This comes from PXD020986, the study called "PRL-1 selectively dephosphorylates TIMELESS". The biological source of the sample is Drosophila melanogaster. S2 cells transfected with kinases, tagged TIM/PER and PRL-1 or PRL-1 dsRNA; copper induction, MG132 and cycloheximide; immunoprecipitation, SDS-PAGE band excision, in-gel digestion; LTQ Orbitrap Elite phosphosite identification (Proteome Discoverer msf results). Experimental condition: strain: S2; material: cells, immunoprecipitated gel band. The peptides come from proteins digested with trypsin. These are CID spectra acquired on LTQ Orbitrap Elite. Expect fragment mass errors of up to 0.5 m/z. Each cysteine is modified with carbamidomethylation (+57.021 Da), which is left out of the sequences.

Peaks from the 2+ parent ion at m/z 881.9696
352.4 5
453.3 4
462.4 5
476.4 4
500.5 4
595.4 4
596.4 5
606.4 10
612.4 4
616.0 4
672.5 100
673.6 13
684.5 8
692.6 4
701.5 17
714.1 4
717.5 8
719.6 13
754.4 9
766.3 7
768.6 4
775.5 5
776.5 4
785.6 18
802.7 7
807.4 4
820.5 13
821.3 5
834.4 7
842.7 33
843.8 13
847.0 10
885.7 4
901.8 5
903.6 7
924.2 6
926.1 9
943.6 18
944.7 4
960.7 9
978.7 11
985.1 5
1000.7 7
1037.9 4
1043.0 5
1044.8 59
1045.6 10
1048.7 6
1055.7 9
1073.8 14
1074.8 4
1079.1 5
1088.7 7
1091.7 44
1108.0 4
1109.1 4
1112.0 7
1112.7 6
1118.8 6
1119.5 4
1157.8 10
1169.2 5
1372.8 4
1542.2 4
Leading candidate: ATFASQITTGIPIAESR
Posterior probability: 99%
Modifications: none | Theoretical neutral mass: 1761.9261 Da | Intensity explained: 65% | Bonds covered: 7 of 16 | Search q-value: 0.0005 | From protein: Period circadian protein (per, P07663) | Position in protein: 284-300 | Protein's organism: Drosophila melanogaster
Marked peaks: 462.4 is y4 | 606.4 is b6 | 672.5 is y6 | 673.6 is y6 isotope | 701.5 is b7-H2O | 719.6 is b7 | 768.6 is y7-NH3 | 785.6 is y7 | 802.7 is b8-H2O | 820.5 is b8 | 842.7 is y8 | 843.8 is y8 isotope | 903.6 is b9-H2O | 943.6 is y9 | 944.7 is y9 isotope | 960.7 is b10-H2O | 978.7 is b10 | 1044.8 is y10 | 1045.6 is y10 isotope | 1073.8 is b11-H2O | 1091.7 is b11 | 1157.8 is y11